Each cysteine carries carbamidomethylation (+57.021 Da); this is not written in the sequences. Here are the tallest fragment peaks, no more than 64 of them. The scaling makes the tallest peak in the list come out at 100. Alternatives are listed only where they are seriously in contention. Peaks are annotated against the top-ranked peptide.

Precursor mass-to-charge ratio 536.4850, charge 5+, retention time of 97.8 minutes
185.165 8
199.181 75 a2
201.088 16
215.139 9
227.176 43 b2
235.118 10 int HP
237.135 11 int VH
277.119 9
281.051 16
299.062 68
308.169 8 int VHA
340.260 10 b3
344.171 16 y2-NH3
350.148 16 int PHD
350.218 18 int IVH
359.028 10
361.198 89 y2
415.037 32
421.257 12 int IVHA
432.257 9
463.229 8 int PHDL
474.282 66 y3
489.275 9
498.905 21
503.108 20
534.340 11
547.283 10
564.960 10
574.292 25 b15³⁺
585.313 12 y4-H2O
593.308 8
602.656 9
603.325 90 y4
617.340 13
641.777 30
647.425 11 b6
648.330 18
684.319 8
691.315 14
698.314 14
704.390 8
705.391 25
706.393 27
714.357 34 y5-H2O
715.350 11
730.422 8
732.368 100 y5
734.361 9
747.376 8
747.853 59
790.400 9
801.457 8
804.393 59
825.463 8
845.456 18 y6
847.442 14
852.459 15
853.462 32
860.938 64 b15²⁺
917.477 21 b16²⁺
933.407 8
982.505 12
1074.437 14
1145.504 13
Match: ILIVHALETDEHPHDLLEEIWR
Confidence: highly likely
Other possibilities: n/a
PTMs: none; Calculated mass: 2677.3864 Da; Intensity explained: 51%; Source protein: Class I SAM-dependent methyltransferase (F7D13_12345, A0ABX6EL80); Residues: 102-123; Residues whose order the peaks leave open: V4-A6, L7-D15, W21-R22
Likely also present: NAVLPIEAAIQSNLR [z=3] - y4 489.275, y5 617.340, y6 730.422, y7 801.457

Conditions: Species sampled: Methylocystis hydrogenophila. Sample details: strain: SC2; material: cells. The enzyme used for digestion was trypsin. Mass spectrometer used: Q Exactive.